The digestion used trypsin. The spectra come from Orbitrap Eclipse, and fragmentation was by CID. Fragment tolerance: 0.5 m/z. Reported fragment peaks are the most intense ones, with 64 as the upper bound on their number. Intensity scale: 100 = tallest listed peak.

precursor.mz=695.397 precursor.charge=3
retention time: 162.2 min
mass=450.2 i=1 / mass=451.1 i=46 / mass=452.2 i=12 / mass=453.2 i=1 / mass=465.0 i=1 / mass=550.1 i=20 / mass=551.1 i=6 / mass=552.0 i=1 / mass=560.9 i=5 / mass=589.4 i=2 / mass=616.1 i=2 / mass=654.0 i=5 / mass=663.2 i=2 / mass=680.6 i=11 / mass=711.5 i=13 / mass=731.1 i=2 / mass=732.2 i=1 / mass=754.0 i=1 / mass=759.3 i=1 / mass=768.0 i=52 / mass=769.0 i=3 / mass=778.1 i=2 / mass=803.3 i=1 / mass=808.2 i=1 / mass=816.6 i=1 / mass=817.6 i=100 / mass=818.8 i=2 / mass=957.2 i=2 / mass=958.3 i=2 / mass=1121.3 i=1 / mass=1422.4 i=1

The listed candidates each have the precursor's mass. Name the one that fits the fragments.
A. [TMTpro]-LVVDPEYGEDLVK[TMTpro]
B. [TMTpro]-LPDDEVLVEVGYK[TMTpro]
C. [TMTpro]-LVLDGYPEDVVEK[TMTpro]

The answer is A.

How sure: 99%
Peak assignments:
* 451.1 = y1+
* 550.1 = y2+
* 663.2 = y3+
* 616.1 = b3+
* 731.1 = b4+
* 560.9 = b7++
* 654.0 = b9++
* 711.5 = b10++
* 768.0 = b11++
* 817.6 = b12++
* 452.2 = y1+ isotope
* 551.1 = y2+ isotope
* 732.2 = b4+ isotope